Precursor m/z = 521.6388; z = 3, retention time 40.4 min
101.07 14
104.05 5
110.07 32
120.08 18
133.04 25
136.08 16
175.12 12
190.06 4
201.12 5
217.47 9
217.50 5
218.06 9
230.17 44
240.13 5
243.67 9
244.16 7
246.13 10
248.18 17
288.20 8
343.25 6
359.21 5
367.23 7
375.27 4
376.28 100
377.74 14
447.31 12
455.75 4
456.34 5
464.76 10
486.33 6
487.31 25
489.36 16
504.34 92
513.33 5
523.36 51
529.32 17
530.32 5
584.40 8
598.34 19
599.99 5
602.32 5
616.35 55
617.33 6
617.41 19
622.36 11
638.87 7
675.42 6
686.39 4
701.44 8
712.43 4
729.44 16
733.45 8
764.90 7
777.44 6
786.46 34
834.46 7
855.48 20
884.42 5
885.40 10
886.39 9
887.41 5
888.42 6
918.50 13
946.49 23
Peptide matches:
#1 [TMT6plex]-GLESLGC[Carbamidomethyl]IQK[TMT6plex] (0.99)
Mods: a TMT 6/10/11-plex tag on the N-terminus, carbamidomethylation on C7 and a TMT 6/10/11-plex tag on K10
Formula: C62[13C]8H121N15[15N]2O20S
Monoisotopic mass: 1561.8904 Da
Precursor error: +2.7 ppm
Intensity explained: 56%
Bond coverage: 7 of 9
Protein's organism: Rattus norvegicus
Measured neutral mass: 1561.895 Da
Peak assignments: 376.28 [y1]; 504.34 [y2]; 617.41 [y3]; 777.44 [y4]; 834.46 [y5]; 529.32 [b3]; 616.35 [b4]; 729.44 [b5]; 786.46 [b6]; 946.49 [b7]; 487.31 [y2-NH3]; 244.16 [y2-NH3++]; 598.34 [b4-H2O]; 701.44 [a5]; 918.50 [a7]; 190.06 [int GC[Carbamidomethyl]-CO]; 201.12 [int SL]; 218.06 [int GC[Carbamidomethyl]]; 101.07 [Imm-Q]; 133.04 [Imm-C(cam)]; 230.17 [cleaved tag]

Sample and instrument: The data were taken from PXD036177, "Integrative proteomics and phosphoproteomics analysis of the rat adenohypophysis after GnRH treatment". The sample under study is from Rattus norvegicus. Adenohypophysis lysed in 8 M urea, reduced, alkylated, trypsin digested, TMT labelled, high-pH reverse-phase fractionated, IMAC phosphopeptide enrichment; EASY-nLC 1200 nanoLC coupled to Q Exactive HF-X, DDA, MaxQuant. Sample conditions: material: adenohypophysis; multiplexed conditions: negative control and GnRH (gonadorelin) treated. Cleavage enzyme: trypsin. These are HCD spectra.